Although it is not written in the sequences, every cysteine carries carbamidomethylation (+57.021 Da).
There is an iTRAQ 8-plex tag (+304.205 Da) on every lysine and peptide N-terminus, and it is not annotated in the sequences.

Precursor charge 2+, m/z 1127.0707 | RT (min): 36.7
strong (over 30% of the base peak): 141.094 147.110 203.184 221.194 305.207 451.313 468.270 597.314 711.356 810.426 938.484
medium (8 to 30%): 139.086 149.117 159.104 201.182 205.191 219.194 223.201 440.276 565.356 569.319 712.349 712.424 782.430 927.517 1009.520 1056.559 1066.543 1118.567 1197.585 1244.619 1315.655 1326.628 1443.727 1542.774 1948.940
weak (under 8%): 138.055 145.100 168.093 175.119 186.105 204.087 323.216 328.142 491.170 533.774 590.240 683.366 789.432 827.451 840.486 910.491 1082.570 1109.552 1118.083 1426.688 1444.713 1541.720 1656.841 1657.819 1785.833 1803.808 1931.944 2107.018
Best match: YENVQAGMESQFNK - 99%
Modifications: only the fixed ones
Elemental formula: C84[13C]14H153N25[15N]2O31S
Theoretical neutral mass: 2252.1357 Da
Precursor mass error: -3.9 ppm
Cleavages seen: 13 of 13
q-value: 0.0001
Neutral mass: 2252.127 Da
Order taken from the database: none
Ion assignments:
440.28  a_1
451.31  y_1
468.27  b_1
565.36  y_2
569.32  a_2
597.31  b_2
683.37  a_3
711.36  b_3
712.42  y_3
782.43  a_4
810.43  b_4
840.49  y_4
910.49  y_5-NH3
927.52  y_5
938.48  b_5
1009.52  b_6
1056.56  y_6
1066.54  b_7
1118.08  p-H2O^2
1118.57  p-NH3^2
1197.59  b_8
1244.62  y_8
1315.66  y_9
1326.63  b_9
1426.69  y_10-NH3
1443.73  y_10
1541.72  b_11
1542.77  y_11
1656.84  y_12

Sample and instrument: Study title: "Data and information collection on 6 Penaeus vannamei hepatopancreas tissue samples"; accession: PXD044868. The sample was sourced from Penaeus vannamei. Recorded for this sample: material: hepatopancreas; treatment: white spot syndrome virus infection; time: 12 h post infection. The digestion used trypsin. Acquired on Q Exactive HF.